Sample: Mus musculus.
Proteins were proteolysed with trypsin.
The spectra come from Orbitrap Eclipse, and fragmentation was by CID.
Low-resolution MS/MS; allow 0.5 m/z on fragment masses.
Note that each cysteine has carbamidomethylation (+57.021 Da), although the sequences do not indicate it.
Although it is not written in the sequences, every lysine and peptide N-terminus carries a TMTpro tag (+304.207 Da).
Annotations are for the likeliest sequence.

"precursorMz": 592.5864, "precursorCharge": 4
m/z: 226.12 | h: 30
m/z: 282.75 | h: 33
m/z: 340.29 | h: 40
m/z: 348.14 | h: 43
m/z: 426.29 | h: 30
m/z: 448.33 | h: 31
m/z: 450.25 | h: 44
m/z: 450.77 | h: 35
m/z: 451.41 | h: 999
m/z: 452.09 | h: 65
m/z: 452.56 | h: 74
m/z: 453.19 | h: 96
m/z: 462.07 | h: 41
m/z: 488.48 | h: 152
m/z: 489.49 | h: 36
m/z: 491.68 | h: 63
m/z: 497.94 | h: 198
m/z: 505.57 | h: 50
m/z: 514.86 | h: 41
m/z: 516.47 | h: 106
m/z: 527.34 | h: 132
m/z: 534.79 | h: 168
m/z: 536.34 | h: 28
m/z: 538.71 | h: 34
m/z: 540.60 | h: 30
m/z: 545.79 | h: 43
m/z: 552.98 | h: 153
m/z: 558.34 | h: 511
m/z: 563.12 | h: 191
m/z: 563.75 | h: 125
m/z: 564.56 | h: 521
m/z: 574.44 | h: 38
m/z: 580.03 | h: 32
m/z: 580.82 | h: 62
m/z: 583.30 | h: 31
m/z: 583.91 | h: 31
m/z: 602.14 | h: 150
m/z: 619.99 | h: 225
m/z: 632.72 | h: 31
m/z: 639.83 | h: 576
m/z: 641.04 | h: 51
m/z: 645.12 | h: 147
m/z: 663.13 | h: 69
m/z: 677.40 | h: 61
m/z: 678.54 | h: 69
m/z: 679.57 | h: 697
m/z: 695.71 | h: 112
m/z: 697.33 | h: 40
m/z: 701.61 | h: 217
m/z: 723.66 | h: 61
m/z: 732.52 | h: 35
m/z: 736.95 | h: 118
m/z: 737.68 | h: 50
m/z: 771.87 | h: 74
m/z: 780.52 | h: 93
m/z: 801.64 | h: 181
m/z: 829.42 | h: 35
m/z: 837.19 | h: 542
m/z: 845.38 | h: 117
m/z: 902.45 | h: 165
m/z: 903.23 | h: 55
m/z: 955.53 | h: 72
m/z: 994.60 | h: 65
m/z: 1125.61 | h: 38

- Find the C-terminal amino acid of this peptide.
  K, lysine.

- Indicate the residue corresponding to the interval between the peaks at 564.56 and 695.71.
  Difference 131.15, in line with methionine (M) (residue mass 131.04).

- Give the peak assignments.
  451.41 → y1
564.56 → y2
695.71 → y3
540.60 → y7(2+)
632.72 → y9(2+)
732.52 → y11(2+)
845.38 → y13(2+)
516.47 → b3
679.57 → b4
552.98 → b8(2+)
645.12 → b10(2+)
701.61 → b11(2+)
736.95 → b12(2+)
801.64 → b13(2+)
837.19 → b14(2+)
902.45 → b15(2+)
678.54 → y3-NH3
488.48 → a3

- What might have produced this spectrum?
  GPGYPQAEALLAEAMLK (confidence 0.99)